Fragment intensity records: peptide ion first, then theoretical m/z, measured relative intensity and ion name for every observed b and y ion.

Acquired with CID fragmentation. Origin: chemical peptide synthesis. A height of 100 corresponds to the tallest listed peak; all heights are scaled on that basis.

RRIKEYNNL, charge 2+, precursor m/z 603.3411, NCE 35
m_z = 246.145 int = 2 assignment = y2; m_z = 277.698 int = 6 assignment = b4^2+; m_z = 313.210 int = 3 assignment = b2
m_z = 342.219 int = 5 assignment = b5^2+; m_z = 423.751 int = 3 assignment = b6^2+; m_z = 426.294 int = 3 assignment = b3
m_z = 480.772 int = 11 assignment = b7^2+; m_z = 523.251 int = 5 assignment = y4; m_z = 525.291 int = 3 assignment = y8^2+
m_z = 537.794 int = 100 assignment = b8^2+; m_z = 554.389 int = 12 assignment = b4; m_z = 683.431 int = 6 assignment = b5
m_z = 780.389 int = 3 assignment = y6; m_z = 893.473 int = 3 assignment = y7; m_z = 1049.574 int = 2 assignment = y8

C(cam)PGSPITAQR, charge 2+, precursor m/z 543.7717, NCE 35
m_z = 175.119 int = 2 assignment = y1; m_z = 258.091 int = 7 assignment = b2; m_z = 303.178 int = 4 assignment = y2
m_z = 315.112 int = 9 assignment = b3; m_z = 343.203 int = 13 assignment = y6^2+; m_z = 374.215 int = 12 assignment = y3
m_z = 386.719 int = 3 assignment = y7^2+; m_z = 402.144 int = 34 assignment = b4; m_z = 415.230 int = 1 assignment = y8^2+
m_z = 463.756 int = 19 assignment = y9^2+; m_z = 475.262 int = 20 assignment = y4; m_z = 499.197 int = 2 assignment = b5
m_z = 588.346 int = 4 assignment = y5; m_z = 612.281 int = 3 assignment = b6; m_z = 685.399 int = 100 assignment = y6
m_z = 713.329 int = 1 assignment = b7; m_z = 772.431 int = 13 assignment = y7; m_z = 784.366 int = 1 assignment = b8
m_z = 829.453 int = 25 assignment = y8; m_z = 912.424 int = 2 assignment = b9; m_z = 926.505 int = 2 assignment = y9

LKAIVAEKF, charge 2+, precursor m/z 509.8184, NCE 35
m_z = 166.086 int = 5 assignment = y1; m_z = 242.186 int = 24 assignment = b2; m_z = 294.181 int = 10 assignment = y2
m_z = 313.223 int = 10 assignment = b3; m_z = 423.224 int = 5 assignment = y3; m_z = 426.307 int = 15 assignment = b4
m_z = 427.279 int = 14 assignment = b8^2+; m_z = 453.276 int = 16 assignment = y8^2+; m_z = 494.261 int = 19 assignment = y4
m_z = 525.376 int = 14 assignment = b5; m_z = 593.329 int = 32 assignment = y5; m_z = 596.413 int = 7 assignment = b6
m_z = 706.413 int = 21 assignment = y6; m_z = 725.456 int = 22 assignment = b7; m_z = 777.451 int = 100 assignment = y7
m_z = 853.551 int = 12 assignment = b8; m_z = 905.545 int = 1 assignment = y8

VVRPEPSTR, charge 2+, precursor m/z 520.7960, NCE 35
m_z = 175.119 int = 8 assignment = y1; m_z = 199.144 int = 5 assignment = b2; m_z = 226.653 int = 1 assignment = b4^2+
m_z = 276.167 int = 2 assignment = y2; m_z = 343.677 int = 2 assignment = y6^2+; m_z = 355.245 int = 35 assignment = b3
m_z = 421.728 int = 5 assignment = y7^2+; m_z = 452.298 int = 4 assignment = b4; m_z = 460.251 int = 100 assignment = y4
m_z = 471.262 int = 2 assignment = y8^2+; m_z = 581.341 int = 81 assignment = b5; m_z = 589.294 int = 1 assignment = y5
m_z = 678.393 int = 2 assignment = b6; m_z = 686.347 int = 81 assignment = y6; m_z = 765.425 int = 8 assignment = b7
m_z = 866.473 int = 14 assignment = b8

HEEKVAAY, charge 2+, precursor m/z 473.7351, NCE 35
m_z = 182.081 int = 55 assignment = y1; m_z = 253.118 int = 40 assignment = y2; m_z = 267.109 int = 53 assignment = b2
m_z = 312.161 int = 3 assignment = b5^2+; m_z = 324.155 int = 9 assignment = y3; m_z = 347.680 int = 34 assignment = b6^2+
m_z = 383.198 int = 100 assignment = b7^2+; m_z = 396.151 int = 10 assignment = b3; m_z = 405.206 int = 7 assignment = y7^2+
m_z = 423.224 int = 5 assignment = y4; m_z = 524.246 int = 19 assignment = b4; m_z = 551.319 int = 10 assignment = y5
m_z = 623.315 int = 21 assignment = b5; m_z = 680.361 int = 64 assignment = y6; m_z = 694.352 int = 57 assignment = b6
m_z = 765.389 int = 26 assignment = b7; m_z = 809.404 int = 53 assignment = y7

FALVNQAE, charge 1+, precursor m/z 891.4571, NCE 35
m_z = 332.197 int = 2 assignment = b3; m_z = 347.156 int = 2 assignment = y3; m_z = 431.265 int = 6 assignment = b4
m_z = 461.199 int = 29 assignment = y4; m_z = 545.308 int = 15 assignment = b5; m_z = 560.267 int = 17 assignment = y5
m_z = 673.367 int = 79 assignment = b6; m_z = 744.404 int = 100 assignment = b7

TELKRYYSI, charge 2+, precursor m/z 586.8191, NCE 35
m_z = 219.134 int = 6 assignment = y2; m_z = 231.098 int = 20 assignment = b2; m_z = 344.182 int = 3 assignment = b3
m_z = 382.197 int = 2 assignment = y3; m_z = 396.224 int = 1 assignment = b6^2+; m_z = 415.232 int = 12 assignment = y6^2+
m_z = 472.277 int = 100 assignment = b4; m_z = 477.756 int = 11 assignment = b7^2+; m_z = 521.272 int = 14 assignment = b8^2+
m_z = 536.295 int = 5 assignment = y8^2+; m_z = 545.261 int = 1 assignment = y4; m_z = 628.378 int = 7 assignment = b5
m_z = 701.362 int = 21 assignment = y5; m_z = 791.441 int = 6 assignment = b6; m_z = 829.457 int = 24 assignment = y6
m_z = 942.541 int = 24 assignment = y7; m_z = 954.504 int = 10 assignment = b7; m_z = 1041.536 int = 1 assignment = b8

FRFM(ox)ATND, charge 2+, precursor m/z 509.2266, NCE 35
m_z = 248.088 int = 32 assignment = y2; m_z = 304.177 int = 19 assignment = b2; m_z = 335.163 int = 1 assignment = b5^2+
m_z = 349.135 int = 19 assignment = y3; m_z = 385.686 int = 14 assignment = b6^2+; m_z = 420.173 int = 30 assignment = y4
m_z = 442.708 int = 100 assignment = b7^2+; m_z = 451.245 int = 10 assignment = b3; m_z = 567.208 int = 2 assignment = y5
m_z = 598.281 int = 39 assignment = b4; m_z = 669.318 int = 33 assignment = b5; m_z = 714.276 int = 17 assignment = y6
m_z = 770.365 int = 60 assignment = b6; m_z = 884.408 int = 9 assignment = b7

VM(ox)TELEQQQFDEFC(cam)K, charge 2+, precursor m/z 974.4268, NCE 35
m_z = 307.143 int = 18 assignment = y2; m_z = 348.159 int = 4 assignment = b3; m_z = 454.212 int = 53 assignment = y3
m_z = 477.201 int = 14 assignment = b4; m_z = 583.254 int = 44 assignment = y4; m_z = 590.285 int = 19 assignment = b5
m_z = 698.281 int = 78 assignment = y5; m_z = 719.328 int = 23 assignment = b6; m_z = 736.330 int = 6 assignment = y11^2+
m_z = 845.350 int = 100 assignment = y6; m_z = 847.387 int = 41 assignment = b7; m_z = 851.375 int = 35 assignment = y13^2+
m_z = 924.893 int = 17 assignment = y14^2+; m_z = 1101.467 int = 82 assignment = y8; m_z = 1103.504 int = 42 assignment = b9
m_z = 1229.526 int = 87 assignment = y9; m_z = 1250.572 int = 37 assignment = b10; m_z = 1358.568 int = 97 assignment = y10
m_z = 1365.599 int = 33 assignment = b11; m_z = 1471.652 int = 63 assignment = y11; m_z = 1494.642 int = 36 assignment = b12
m_z = 1600.695 int = 14 assignment = y12; m_z = 1641.710 int = 23 assignment = b13; m_z = 1701.742 int = 47 assignment = y13
m_z = 1801.741 int = 17 assignment = b14

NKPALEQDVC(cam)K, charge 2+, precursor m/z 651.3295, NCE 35
m_z = 243.145 int = 7 assignment = b2; m_z = 307.143 int = 3 assignment = y2; m_z = 406.212 int = 6 assignment = y3
m_z = 411.235 int = 2 assignment = b4; m_z = 521.239 int = 2 assignment = y4; m_z = 524.319 int = 2 assignment = b5
m_z = 530.261 int = 10 assignment = y9^2+; m_z = 594.308 int = 5 assignment = y10^2+; m_z = 778.340 int = 7 assignment = y6
m_z = 891.424 int = 5 assignment = y7; m_z = 896.447 int = 6 assignment = b8; m_z = 962.461 int = 3 assignment = y8
m_z = 995.516 int = 3 assignment = b9; m_z = 1059.514 int = 100 assignment = y9; m_z = 1155.546 int = 2 assignment = b10

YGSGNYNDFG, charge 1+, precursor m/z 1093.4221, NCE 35
m_z = 365.146 int = 1 assignment = b4; m_z = 452.178 int = 4 assignment = y4; m_z = 479.188 int = 12 assignment = b5
m_z = 615.241 int = 10 assignment = y5; m_z = 642.252 int = 22 assignment = b6; m_z = 729.284 int = 4 assignment = y6
m_z = 756.295 int = 23 assignment = b7; m_z = 786.305 int = 6 assignment = y7; m_z = 871.322 int = 100 assignment = b8
m_z = 873.337 int = 18 assignment = y8; m_z = 930.359 int = 7 assignment = y9; m_z = 1018.390 int = 73 assignment = b9

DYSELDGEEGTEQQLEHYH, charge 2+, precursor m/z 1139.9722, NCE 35
m_z = 319.140 int = 2 assignment = y2; m_z = 366.130 int = 2 assignment = b3; m_z = 456.199 int = 19 assignment = y3
m_z = 495.172 int = 6 assignment = b4; m_z = 585.242 int = 20 assignment = y4; m_z = 608.256 int = 14 assignment = b5
m_z = 621.281 int = 3 assignment = y10^2+; m_z = 685.802 int = 3 assignment = y11^2+; m_z = 698.326 int = 26 assignment = y5
m_z = 723.283 int = 17 assignment = b6; m_z = 750.323 int = 2 assignment = y12^2+; m_z = 778.834 int = 43 assignment = y13^2+
m_z = 780.305 int = 11 assignment = b7; m_z = 826.384 int = 13 assignment = y6; m_z = 836.348 int = 18 assignment = y14^2+
m_z = 892.890 int = 24 assignment = y15^2+; m_z = 909.347 int = 14 assignment = b8; m_z = 954.443 int = 24 assignment = y7
m_z = 957.411 int = 21 assignment = y16^2+; m_z = 980.906 int = 2 assignment = b17^2+; m_z = 1000.927 int = 54 assignment = y17^2+
m_z = 1038.390 int = 16 assignment = b9; m_z = 1062.438 int = 4 assignment = b18^2+; m_z = 1082.459 int = 100 assignment = y18^2+
m_z = 1083.485 int = 50 assignment = y8; m_z = 1095.411 int = 7 assignment = b10; m_z = 1184.533 int = 19 assignment = y9
m_z = 1196.459 int = 6 assignment = b11; m_z = 1241.555 int = 96 assignment = y10; m_z = 1325.502 int = 7 assignment = b12
m_z = 1370.597 int = 58 assignment = y11; m_z = 1453.560 int = 7 assignment = b13; m_z = 1499.640 int = 11 assignment = y12
m_z = 1556.661 int = 99 assignment = y13; m_z = 1581.619 int = 6 assignment = b14; m_z = 1671.688 int = 33 assignment = y14
m_z = 1694.703 int = 7 assignment = b15; m_z = 1784.772 int = 5 assignment = y15; m_z = 1823.745 int = 4 assignment = b16
m_z = 1960.804 int = 5 assignment = b17